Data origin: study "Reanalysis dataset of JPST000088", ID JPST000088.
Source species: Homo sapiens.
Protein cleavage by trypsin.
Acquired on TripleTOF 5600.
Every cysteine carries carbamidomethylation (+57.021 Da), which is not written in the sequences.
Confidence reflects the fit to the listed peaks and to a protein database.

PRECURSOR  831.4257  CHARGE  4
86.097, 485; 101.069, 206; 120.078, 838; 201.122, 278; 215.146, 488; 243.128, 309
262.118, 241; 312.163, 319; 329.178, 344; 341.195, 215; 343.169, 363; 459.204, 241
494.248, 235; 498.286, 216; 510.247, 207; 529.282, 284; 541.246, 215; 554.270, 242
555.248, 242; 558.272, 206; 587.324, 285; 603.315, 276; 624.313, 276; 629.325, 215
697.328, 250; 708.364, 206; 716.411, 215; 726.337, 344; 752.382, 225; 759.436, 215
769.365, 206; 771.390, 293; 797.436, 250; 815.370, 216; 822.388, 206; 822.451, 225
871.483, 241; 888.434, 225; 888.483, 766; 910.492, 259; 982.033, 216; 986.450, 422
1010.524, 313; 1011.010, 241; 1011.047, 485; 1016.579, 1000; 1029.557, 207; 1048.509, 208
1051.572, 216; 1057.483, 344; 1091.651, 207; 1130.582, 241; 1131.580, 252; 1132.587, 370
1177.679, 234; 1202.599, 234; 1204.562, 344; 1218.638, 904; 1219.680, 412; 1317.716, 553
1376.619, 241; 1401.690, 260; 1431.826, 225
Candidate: EIIDTNGAGDAFVGGFLSQLVSDKPLTECIR
Assignment confidence: uncertain, 60%
Assignments: 86.10 is imm(L/I), 120.08 is imm(F), 726.34 is b7-NH3, 771.39 is y13-NH3(2+), 871.48 is y15-NH3(2+), 888.48 is y7, 982.03 is y17(2+), 986.45 is b10, 1010.52 is y18(2+), 1016.58 is y8, 1051.57 is y19-NH3(2+), 1057.48 is b11, 1131.58 is y9, 1204.56 is b12, 1218.64 is y10, 1317.72 is y11